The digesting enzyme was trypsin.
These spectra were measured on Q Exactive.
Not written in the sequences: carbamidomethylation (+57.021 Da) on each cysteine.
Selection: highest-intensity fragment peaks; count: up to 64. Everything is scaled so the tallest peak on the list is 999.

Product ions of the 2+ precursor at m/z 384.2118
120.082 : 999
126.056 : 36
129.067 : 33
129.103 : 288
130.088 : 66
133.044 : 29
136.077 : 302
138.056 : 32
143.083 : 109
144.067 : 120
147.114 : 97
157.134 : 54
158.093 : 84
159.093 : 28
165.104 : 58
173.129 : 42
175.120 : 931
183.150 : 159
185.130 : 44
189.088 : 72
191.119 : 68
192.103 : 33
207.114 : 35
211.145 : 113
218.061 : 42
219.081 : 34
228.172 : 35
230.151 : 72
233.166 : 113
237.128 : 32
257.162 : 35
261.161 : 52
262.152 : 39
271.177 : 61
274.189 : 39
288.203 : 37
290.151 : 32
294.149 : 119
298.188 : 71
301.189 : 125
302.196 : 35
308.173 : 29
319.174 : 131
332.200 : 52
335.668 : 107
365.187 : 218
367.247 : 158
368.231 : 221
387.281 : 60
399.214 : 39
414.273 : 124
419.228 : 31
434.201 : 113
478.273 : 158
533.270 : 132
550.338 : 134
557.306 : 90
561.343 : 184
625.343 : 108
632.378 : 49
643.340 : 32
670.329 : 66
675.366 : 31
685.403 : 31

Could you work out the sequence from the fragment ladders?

Precursor at m/z 384.2118 and 2+, hence neutral mass 766.409 Da.

The y-ion series, read from the C-terminus, with a start of 19.018 (water plus a proton):
y1 147.114: +128.096 = K
y2 294.149: +147.035 = M(+15.99)
y3 365.187: +71.038 = A
y4 478.273: +113.086 = L/I
y5 625.343: +147.070 = F
From: last y ion; to: whole peptide (MH+); difference: 142.07 = possibly A + A

From the N-terminus, the b series, with one proton (1.007) as its origin:
b2 143.083: +142.076 = possibly A + A
b3 290.151: +147.068 = F

Putting the steps together: [142.076 Da]FLAM(ox)K. This is not a full sequence. Read L as L or I.

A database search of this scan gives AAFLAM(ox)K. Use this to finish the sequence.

142.076 Da is AA, whose residues add up to 142.074.
Total: 766.405 Da calculated, 766.409 Da from the precursor.

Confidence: almost certain, 99%
Fragment annotation:
y1+: 147.114
y2+: 294.149
y3+: 365.187
y4+: 478.273
y5+: 625.343
b2+: 143.083
b3+: 290.151
y1-H2O+: 129.103
y1-NH3+: 130.088
y2-CH4SO+: 230.151
y3-CH4SO+: 301.189
y4-CH4SO+: 414.273
y5-CH4SO+: 561.343
y6-CH4SO+: 632.378
a3+: 262.152
AFL internal: 332.200
imm. F: 120.082